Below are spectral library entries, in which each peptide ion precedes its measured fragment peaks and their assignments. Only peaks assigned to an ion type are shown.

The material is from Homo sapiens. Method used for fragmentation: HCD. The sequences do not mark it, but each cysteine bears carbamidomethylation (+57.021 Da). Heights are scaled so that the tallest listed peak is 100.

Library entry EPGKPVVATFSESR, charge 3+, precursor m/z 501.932
878.437 = 10 <y8-18>, 797.381 = 17 <y7>, 779.368 = 18 <y7-18>, 760.434 = 11 <b8-18>, 726.343 = 39 <y6>
708.331 = 5 <y6-18>, 689.400 = 39 <b7-18>, 625.296 = 66 <y5>, 607.288 = 5 <y5-18>, 590.331 = 60 <b6-18>
478.227 = 100 <y4>, 461.201 = 5 <y4-17>, 460.217 = 4 <y4-18>, 394.210 = 11 <b4-18>, 391.194 = 16 <y3>
390.187 = 6 <y7-18(2+)>, 367.234 = 9 <int. PVVA>, 296.198 = 10 <int. PVV>, 262.151 = 78 <y2>, 245.124 = 9 <y2-17>
217.082 = 4 <int. SE>, 209.092 = 13 <b2-18>, 197.129 = 17 <int. PV>, 186.124 = 48 <int. GK>, 175.119 = 24 <y1>
173.093 = 12 <int. AT>, 169.134 = 29 <int. PV-28>, 158.093 = 9 <y1-17>, 145.098 = 9 <int. AT-28>, 120.081 = 58 <imm(F)>
Confidence in the match: 99%

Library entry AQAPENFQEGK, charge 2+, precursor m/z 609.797
1019.488 = 47 <y9>, 1002.463 = 3 <y9-17>, 1001.475 = 3 <y9-18>, 948.449 = 90 <y8>, 931.431 = 3 <y8-17>
851.397 = 10 <y7>, 745.324 = 9 <int. PENFQE>, 722.353 = 14 <y6>, 616.278 = 5 <int. PENFQ>, 565.271 = 3 <y10-18(2+)>
510.247 = 15 <y9(2+)>, 474.728 = 44 <y8(2+)>, 466.218 = 2 <y8-17(2+)>, 461.238 = 10 <y4>, 444.211 = 3 <y4-17>
443.230 = 2 <y4-18>, 341.147 = 6 <int. PEN>, 271.142 = 27 <b3>, 254.117 = 2 <b3-17>, 227.104 = 2 <int. PE>
204.136 = 7 <y2>, 200.104 = 100 <b2>, 183.078 = 26 <b2-17>, 172.109 = 3 <a2>, 147.114 = 2 <y1>
129.103 = 5 <y1-18>
Confidence in the match: 99%

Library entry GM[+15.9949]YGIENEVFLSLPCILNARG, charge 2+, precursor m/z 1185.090
1702.898 = 6 <y15>, 1588.852 = 6 <y14>, 1459.812 = 15 <y13>, 1360.743 = 34 <y12>, 1213.675 = 25 <y11>
1100.590 = 53 <y10>, 1013.558 = 25 <y9>, 900.475 = 100 <y8>, 893.338 = 6 <b8-17>, 883.449 = 17 <y8-17>
846.365 = 5 <b8-64>, 669.340 = 5 <int. PCILNA>, 643.391 = 5 <y6>, 603.278 = 8 <b6-64>, 598.303 = 5 <int. PCILN>
538.234 = 7 <b5>, 530.305 = 14 <y5>, 510.239 = 12 <a5>, 484.260 = 12 <int. LPCI>, 474.236 = 11 <b5-64>
463.220 = 6 <int. YGIE>, 425.149 = 18 <b4>, 417.221 = 11 <y4>, 373.136 = 6 <int. ENE>, 371.175 = 21 <int. LPC>
368.128 = 11 <b3>, 361.151 = 8 <b4-64>, 355.126 = 5 <int. ENE-18>, 343.161 = 5 <int. NEV>, 334.177 = 5 <int. YGI>
311.107 = 6 <int. M[+15.9949]Y>, 304.130 = 5 <b3-64>, 303.178 = 9 <y3>, 258.091 = 15 <int. PC>, 244.093 = 9 <int. EN>
232.141 = 5 <y2>, 226.083 = 5 <int. EN-18>, 221.092 = 7 <int. YG>, 205.064 = 21 <b2>, 136.076 = 10 <imm(Y)>
120.081 = 8 <imm(F)>
Confidence in the match: 99%

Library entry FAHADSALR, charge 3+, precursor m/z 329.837
632.337 = 47 <y6>, 629.268 = 6 <b6>, 614.328 = 5 <y6-18>, 611.257 = 5 <b6-18>, 601.278 = 2 <a6>
561.300 = 16 <y5>, 543.292 = 2 <y5-18>, 542.237 = 5 <b5>, 446.273 = 28 <y4>, 428.262 = 2 <y4-18>
427.208 = 3 <b4>, 420.720 = 22 <y8(2+)>, 411.716 = 5 <y8-18(2+)>, 411.163 = 1 <int. HADS>, 395.168 = 11 <int. AHAD>
385.202 = 27 <y7(2+)>, 376.197 = 4 <y7-18(2+)>, 359.241 = 19 <y3>, 356.172 = 11 <b3>, 342.213 = 1 <y3-17>
338.163 = 2 <b3-18>, 324.131 = 5 <int. HAD>, 323.834 = 1 <precursor-18(3+)>, 288.203 = 44 <y2>, 280.141 = 7 <int. AHA>
271.622 = 5 <b5(2+)>, 271.177 = 6 <y2-17>, 209.104 = 44 <int. AH>, 191.118 = 2 <a2>, 181.109 = 12 <int. AH-28>
175.119 = 22 <y1>, 159.077 = 2 <int. SA>, 158.093 = 4 <y1-17>, 131.082 = 2 <int. SA-28>, 120.081 = 100 <imm(F)>
110.072 = 16 <imm(H)>
Confidence in the match: 99%